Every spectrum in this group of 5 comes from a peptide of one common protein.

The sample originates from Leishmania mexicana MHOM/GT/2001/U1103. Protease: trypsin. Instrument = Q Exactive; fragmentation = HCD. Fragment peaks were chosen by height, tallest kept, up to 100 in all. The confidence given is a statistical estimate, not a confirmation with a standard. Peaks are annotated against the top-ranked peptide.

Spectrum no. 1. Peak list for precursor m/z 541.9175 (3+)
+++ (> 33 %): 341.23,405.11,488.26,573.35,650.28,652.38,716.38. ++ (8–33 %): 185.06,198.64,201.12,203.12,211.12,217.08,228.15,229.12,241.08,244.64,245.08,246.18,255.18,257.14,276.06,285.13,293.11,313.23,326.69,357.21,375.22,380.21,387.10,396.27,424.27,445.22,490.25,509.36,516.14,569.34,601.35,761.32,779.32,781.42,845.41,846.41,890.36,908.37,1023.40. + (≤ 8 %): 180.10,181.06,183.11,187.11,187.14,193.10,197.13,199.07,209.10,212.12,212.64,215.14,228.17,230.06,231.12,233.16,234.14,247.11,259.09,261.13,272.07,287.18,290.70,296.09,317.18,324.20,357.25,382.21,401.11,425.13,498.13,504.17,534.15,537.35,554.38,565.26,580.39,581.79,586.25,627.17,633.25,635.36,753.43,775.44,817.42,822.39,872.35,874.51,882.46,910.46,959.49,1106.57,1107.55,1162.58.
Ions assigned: 246.18 -> y2 +VK, 375.22 -> y3 +E, 490.25 -> y4 +D, 650.28 -> y5 +C[Carbamidomethyl], 779.32 -> y6 +E, 908.37 -> y7 +E, 1023.40 -> y8 +D, 228.15 -> b2 +AR, 341.23 -> b3 +L, 488.26 -> b4 +M[Oxidation], 244.64 -> b4^2, 601.35 -> b5 +L, 716.38 -> b6 +D, 845.41 -> b7 +E, 357.21 -> y3-H2O, 633.25 -> y5-NH3, 761.32 -> y6-H2O, 890.36 -> y7-H2O, 211.12 -> b2-NH3, 324.20 -> b3-NH3, 424.27 -> b4-CH4SO, 537.35 -> b5-CH4SO, 652.38 -> b6-CH4SO, 781.42 -> b7-CH4SO, 910.46 -> b8-CH4SO, 313.23 -> a3, 573.35 -> a5, 817.42 -> a7, 387.10 -> int. EC[Carbamidomethyl]D-H2O, 405.11 -> int. EC[Carbamidomethyl]D, 504.17 -> int. C[Carbamidomethyl]DEV, 534.15 -> int. DEEC[Carbamidomethyl]
Hits: {"ARLM[Oxidation]LDEEC[Carbamidomethyl]DEVK": "99%"}

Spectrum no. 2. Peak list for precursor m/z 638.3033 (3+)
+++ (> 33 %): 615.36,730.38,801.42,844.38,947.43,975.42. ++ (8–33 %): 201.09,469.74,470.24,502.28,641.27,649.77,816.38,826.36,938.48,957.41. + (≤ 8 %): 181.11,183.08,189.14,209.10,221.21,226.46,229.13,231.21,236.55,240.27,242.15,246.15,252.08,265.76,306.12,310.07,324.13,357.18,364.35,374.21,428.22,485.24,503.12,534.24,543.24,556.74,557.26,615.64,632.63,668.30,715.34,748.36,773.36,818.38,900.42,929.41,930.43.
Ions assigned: 246.15 -> y2 +AR, 374.21 -> y3 +Q, 502.28 -> y4 +Q, 615.36 -> y5 +L, 730.38 -> y6 +D, 801.42 -> y7 +A, 938.48 -> y8 +H, 469.74 -> y8^2, 201.09 -> b2 +EA, 844.38 -> b8, 975.42 -> b9 +M, 556.74 -> b10^2 +H, 649.77 -> b12^2 +AD, 229.13 -> y2-NH3, 357.18 -> y3-NH3, 485.24 -> y4-NH3, 748.36 -> y13-NH3^2, 183.08 -> b2-H2O, 668.30 -> b6-H2O, 826.36 -> b8-H2O, 957.41 -> b9-H2O, 816.38 -> a8, 947.43 -> a9, 632.63 -> parent-NH3^3, 181.11 -> int. HA-CO, 209.10 -> int. HA, 242.15 -> int. LQ, 324.13 -> int. HAD, 428.22 -> int. ADLQ, 470.24 -> y8^2+i
Hits: {"EAAERESAMHADLQQAR": "99%"}

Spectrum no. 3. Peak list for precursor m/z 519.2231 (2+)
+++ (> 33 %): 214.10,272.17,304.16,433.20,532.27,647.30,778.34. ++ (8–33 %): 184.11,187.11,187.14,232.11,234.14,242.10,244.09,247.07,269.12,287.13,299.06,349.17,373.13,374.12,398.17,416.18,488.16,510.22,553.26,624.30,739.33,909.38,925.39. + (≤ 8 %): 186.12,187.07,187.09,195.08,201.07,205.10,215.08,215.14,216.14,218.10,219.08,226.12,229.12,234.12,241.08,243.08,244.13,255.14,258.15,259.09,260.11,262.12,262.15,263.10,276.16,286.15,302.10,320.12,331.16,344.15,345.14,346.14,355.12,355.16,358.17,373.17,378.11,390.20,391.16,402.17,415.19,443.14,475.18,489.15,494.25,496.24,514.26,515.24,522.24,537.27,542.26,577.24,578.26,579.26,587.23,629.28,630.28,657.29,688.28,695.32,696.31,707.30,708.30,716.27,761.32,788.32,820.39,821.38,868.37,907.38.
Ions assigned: 304.16 -> y2 +ER, 433.20 -> y3 +E, 532.27 -> y4 +V, 647.30 -> y5 +D, 778.34 -> y6 +M, 909.38 -> y7 +M, 260.11 -> b2 +QM, 286.15 -> y2-H2O, 287.13 -> y2-NH3, 415.19 -> y3-H2O, 416.18 -> y3-NH3, 514.26 -> y4-H2O, 629.28 -> y5-H2O, 630.28 -> y5-NH3, 761.32 -> y6-NH3, 242.10 -> b2-H2O, 243.08 -> b2-NH3, 374.12 -> b3-NH3, 488.16 -> b4-H2O, 587.23 -> b5-H2O, 716.27 -> b6-H2O, 232.11 -> a2, 510.22 -> parent-H2O^2, 219.08 -> int. MD-CO, 229.12 -> int. VE, 241.08 -> int. EE-H2O, 247.07 -> int. MD, 259.09 -> int. EE, 344.15 -> int. DVE, 346.14 -> int. MDV, 378.11 -> int. MMD, 475.18 -> int. MDVE
Hits: {"QMMDVEER": "99%"}
Probable co-eluting peptide: LGEDAGFDSK [z=2] - 234.14 -> y2, 349.17 -> y3, 496.24 -> y4, 553.26 -> y5, 624.30 -> y6, 739.33 -> y7, 868.37 -> y8, 925.39 -> y9

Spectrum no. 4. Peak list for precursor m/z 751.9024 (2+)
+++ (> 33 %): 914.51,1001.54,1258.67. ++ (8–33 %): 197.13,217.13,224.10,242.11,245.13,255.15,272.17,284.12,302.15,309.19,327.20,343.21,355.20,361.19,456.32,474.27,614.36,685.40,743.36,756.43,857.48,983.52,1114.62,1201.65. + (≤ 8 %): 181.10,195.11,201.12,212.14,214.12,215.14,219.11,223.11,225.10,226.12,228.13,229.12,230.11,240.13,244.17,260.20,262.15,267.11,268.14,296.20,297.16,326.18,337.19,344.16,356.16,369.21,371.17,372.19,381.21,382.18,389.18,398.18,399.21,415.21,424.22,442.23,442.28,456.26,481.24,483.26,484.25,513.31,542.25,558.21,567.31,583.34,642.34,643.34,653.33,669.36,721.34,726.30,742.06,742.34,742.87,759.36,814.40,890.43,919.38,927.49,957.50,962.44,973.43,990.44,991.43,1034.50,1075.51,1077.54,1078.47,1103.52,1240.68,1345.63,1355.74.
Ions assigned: 272.17 -> y2 +PR, 343.21 -> y3 +A, 442.28 -> y4 +V, 513.31 -> y5 +A, 614.36 -> y6 +T, 685.40 -> y7 +A, 756.43 -> y8 +A, 857.48 -> y9 +T, 914.51 -> y10 +G, 1001.54 -> y11 +S, 1114.62 -> y12 +L, 1201.65 -> y13 +S, 1258.67 -> y14 +G, 1355.74 -> y15 +P, 245.13 -> b2 +FP, 302.15 -> b3 +G, 389.18 -> b4 +S, 255.15 -> y2-NH3, 326.18 -> y3-NH3, 983.52 -> y11-H2O, 1240.68 -> y14-H2O, 669.36 -> y15-H2O^2, 371.17 -> b4-H2O, 484.25 -> b5-H2O, 217.13 -> a2, 361.19 -> a4, 201.12 -> int. SL, 224.10 -> int. PGS-H2O, 230.11 -> int. GTA, 242.11 -> int. PGS, 355.20 -> int. PGSL, 442.23 -> int. PGSLS
Hits: {"FPGSLSGTAATAVAPR": "99%"}

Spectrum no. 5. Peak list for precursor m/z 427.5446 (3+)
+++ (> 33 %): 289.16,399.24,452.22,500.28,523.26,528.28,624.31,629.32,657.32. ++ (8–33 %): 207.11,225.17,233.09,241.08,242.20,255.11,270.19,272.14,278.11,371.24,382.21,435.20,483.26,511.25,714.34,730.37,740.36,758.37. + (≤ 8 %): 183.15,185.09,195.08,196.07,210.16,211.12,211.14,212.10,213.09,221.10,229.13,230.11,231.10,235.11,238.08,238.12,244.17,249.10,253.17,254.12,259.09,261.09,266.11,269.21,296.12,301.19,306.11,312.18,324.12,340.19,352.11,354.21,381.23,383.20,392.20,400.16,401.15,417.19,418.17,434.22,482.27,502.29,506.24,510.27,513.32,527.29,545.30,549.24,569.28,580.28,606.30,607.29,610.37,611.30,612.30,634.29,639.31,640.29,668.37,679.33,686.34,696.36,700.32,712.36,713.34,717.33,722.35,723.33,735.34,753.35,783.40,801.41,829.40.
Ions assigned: 289.16 -> y2 +NR, 452.22 -> y3 +Y, 523.26 -> y4 +A, 624.31 -> y5 +T, 753.35 -> y6 +E, 270.19 -> b2 +RI, 399.24 -> b3 +E, 528.28 -> b4 +E, 657.32 -> b5 +E, 758.37 -> b6 +T, 829.40 -> b7 +A, 272.14 -> y2-NH3, 435.20 -> y3-NH3, 506.24 -> y4-NH3, 606.30 -> y5-H2O, 607.29 -> y5-NH3, 735.34 -> y6-H2O, 253.17 -> b2-NH3, 381.23 -> b3-H2O, 382.21 -> b3-NH3, 510.27 -> b4-H2O, 511.25 -> b4-NH3, 639.31 -> b5-H2O, 640.29 -> b5-NH3, 740.36 -> b6-H2O, 242.20 -> a2, 371.24 -> a3, 500.28 -> a4, 629.32 -> a5, 730.37 -> a6, 801.41 -> a7, 207.11 -> int. AY-CO, 213.09 -> int. ET-H2O, 231.10 -> int. ET, 235.11 -> int. AY, 241.08 -> int. EE-H2O, 259.09 -> int. EE, 278.11 -> int. YN
Hits: {"RIEEETAYNR": "99%"}

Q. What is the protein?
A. Cilia- and flagella-associated protein 45 (LMXM_10_1150, E9ANC5).

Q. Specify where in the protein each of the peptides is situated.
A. FPGSLSGTAATAVAPR (56-71), ARLMLDEECDEVK (117-129), RIEEETAYNR (154-163), EAAERESAMHADLQQAR (345-361), QMMDVEER (418-425).

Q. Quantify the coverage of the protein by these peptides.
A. 64 out of 480 residues (13%).